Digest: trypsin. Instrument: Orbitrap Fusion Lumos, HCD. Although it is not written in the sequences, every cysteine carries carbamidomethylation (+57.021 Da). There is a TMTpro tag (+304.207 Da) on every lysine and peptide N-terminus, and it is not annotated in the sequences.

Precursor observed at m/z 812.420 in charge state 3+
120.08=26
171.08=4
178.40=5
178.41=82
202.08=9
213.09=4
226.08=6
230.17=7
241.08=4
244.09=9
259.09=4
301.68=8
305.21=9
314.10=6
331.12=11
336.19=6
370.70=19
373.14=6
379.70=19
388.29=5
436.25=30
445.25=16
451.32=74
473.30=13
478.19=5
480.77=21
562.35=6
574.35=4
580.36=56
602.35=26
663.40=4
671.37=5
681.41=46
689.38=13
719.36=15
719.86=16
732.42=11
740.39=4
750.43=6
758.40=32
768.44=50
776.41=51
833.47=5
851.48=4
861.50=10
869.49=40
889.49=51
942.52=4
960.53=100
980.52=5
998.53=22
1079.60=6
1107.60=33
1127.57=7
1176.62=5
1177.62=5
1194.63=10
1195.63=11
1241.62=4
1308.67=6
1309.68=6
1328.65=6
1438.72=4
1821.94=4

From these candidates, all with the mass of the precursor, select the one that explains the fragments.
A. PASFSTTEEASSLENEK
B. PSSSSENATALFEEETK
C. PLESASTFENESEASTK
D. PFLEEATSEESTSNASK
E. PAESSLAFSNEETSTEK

E, i.e. PAESSLAFSNEETSTEK. In terms of matched b and y ions, the counts are 3 for A, 2 for B, 2 for C, 4 for D and 18 for E.

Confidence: 99%
Assignments: 120.08 -> Imm-F | 202.08 -> SN internal | 226.08 -> NE-H2O internal | 241.08 -> EE-H2O internal | 244.09 -> NE internal | 259.09 -> EE internal | 305.21 -> whole tag | 331.12 -> SNE internal | 373.14 -> NEE internal | 451.32 -> y1 | 473.30 -> b2 | 478.19 -> FSNE internal | 562.35 -> y2-H2O | 574.35 -> a3 | 580.36 -> y2 | 602.35 -> b3 | 663.40 -> y3-H2O | 671.37 -> b4-H2O | 681.41 -> y3 | 689.38 -> b4 | 750.43 -> y4-H2O | 758.40 -> b5-H2O | 768.44 -> y4 | 776.41 -> b5 | 851.48 -> y5-H2O | 861.50 -> a6 | 869.49 -> y5 | 889.49 -> b6 | 942.52 -> b7-H2O | 960.53 -> b7 | 980.52 -> y6-H2O | 998.53 -> y6 | 1079.60 -> a8 | 1107.60 -> b8 | 1127.57 -> y7 | 1176.62 -> b9-H2O | 1177.62 -> b9-H2O 13C | 1194.63 -> b9 | 1195.63 -> b9 13C | 1241.62 -> y8 | 1308.67 -> b10 | 1309.68 -> b10 13C | 1328.65 -> y9